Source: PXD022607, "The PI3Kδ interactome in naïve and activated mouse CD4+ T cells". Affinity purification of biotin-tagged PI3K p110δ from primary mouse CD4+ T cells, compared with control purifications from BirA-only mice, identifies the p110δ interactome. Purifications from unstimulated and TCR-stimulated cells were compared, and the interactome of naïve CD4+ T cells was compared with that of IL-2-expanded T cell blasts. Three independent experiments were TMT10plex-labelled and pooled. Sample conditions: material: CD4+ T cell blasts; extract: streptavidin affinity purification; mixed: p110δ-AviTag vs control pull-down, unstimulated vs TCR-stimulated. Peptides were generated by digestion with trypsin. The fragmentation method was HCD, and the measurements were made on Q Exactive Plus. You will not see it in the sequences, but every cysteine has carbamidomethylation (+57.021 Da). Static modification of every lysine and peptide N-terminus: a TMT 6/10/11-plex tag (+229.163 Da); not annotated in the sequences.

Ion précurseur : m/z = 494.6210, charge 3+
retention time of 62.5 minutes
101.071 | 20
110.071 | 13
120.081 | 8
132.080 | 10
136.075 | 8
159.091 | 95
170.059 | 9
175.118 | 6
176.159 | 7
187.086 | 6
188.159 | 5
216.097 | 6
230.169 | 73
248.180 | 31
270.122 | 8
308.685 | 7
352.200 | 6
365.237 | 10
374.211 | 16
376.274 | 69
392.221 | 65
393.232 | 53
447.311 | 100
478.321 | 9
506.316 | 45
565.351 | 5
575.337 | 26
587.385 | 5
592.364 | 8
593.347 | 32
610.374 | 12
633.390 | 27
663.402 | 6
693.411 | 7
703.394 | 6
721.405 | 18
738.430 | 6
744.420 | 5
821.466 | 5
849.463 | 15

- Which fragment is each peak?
  376.274 y_1 | 447.311 y_2 | 633.390 y_3 | 393.232 b_1 | 506.316 b_2 | 593.347 b_3 | 721.405 b_4 | 849.463 b_5 | 308.685 y_3-NH3²⁺ | 744.420 y_4-NH3 | 575.337 b_3-H2O | 703.394 b_4-H2O | 365.237 a_1 | 478.321 a_2 | 565.351 a_3 | 693.411 a_4 | 821.466 a_5 | 216.097 int(SQ) | 101.071 imm Q | 136.075 imm Y | 159.091 imm W | 230.169 tag ion

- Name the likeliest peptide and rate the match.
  {"YLSQQWAK": "confident, 99%"}

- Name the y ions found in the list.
  y1, y2 and y3.

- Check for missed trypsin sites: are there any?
  There are none.

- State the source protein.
  General transcription factor IIF subunit 2 (Gtf2f2, Q8R0A0), residues 26 to 33.

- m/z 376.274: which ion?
  The peak at m/z 376.274 comes from y_1, that is, the last residue (K), charge 1+.